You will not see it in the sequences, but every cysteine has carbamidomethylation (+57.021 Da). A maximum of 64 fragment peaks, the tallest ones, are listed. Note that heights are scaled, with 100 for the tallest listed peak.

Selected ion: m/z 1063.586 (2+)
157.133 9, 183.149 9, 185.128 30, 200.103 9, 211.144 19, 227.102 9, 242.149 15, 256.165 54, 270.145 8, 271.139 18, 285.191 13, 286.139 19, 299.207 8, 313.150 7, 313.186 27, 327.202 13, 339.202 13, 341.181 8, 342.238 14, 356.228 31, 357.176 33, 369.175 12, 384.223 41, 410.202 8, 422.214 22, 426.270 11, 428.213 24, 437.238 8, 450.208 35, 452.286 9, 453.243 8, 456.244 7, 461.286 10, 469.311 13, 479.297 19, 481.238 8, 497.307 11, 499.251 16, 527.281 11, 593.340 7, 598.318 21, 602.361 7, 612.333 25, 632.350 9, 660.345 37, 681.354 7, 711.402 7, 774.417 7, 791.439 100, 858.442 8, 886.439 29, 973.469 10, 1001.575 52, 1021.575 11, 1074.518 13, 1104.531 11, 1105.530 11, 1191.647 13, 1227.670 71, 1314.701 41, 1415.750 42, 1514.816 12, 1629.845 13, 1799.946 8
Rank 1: IAAAGLDVTSPEPLPTNHPLL (confidence 90%)
Share of listed intensity explained: 73% | Backbone bonds with an ion: 14 of 20 | From protein: Glyoxylate reductase/hydroxypyruvate reductase (GRHPR, Q9UBQ7) | Protein positions: 263-283 | Organism: Homo sapiens | Neutral mass: 2125.157 Da
Peak identities: a2+ 157.133, int. PL-CO 183.149, b2+ 185.128, int. AAG 200.103, int. PL 211.144, int. PE 227.102, int. AGL 242.149, b3+ 256.165, int. AAAG 271.139, int. GLD 286.139, a4+ 299.207, int. PTN 313.150, int. AAGL 313.186, b4+ 327.202, y3+ 342.238, a5+ 356.228, int. AGLD 357.176, b5+ 384.223, int. PEPL 437.238, int. PTNH 450.208, y4-H2O+ 461.286, a6+ 469.311, y4+ 479.297, b6+ 497.307, y5+ 593.340, b7+ 612.333, int. PLPTNH 660.345, b8+ 711.402, y7-NH3+ 774.417, y7+ 791.439, y9+ 1001.575, y11+ 1227.670, y12+ 1314.701, y13+ 1415.750, y14+ 1514.816, y15+ 1629.845, y17+ 1799.946

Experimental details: Sample species: Homo sapiens. Conditions of this sample: clinical group: histologically normal; time: adult; material: gallbladder; extract: basic reversed-phase peptide fractionation; method: basic reversed-phase fractionation, LTQ Orbitrap Elite; fraction: 16. Method used for fragmentation: HCD.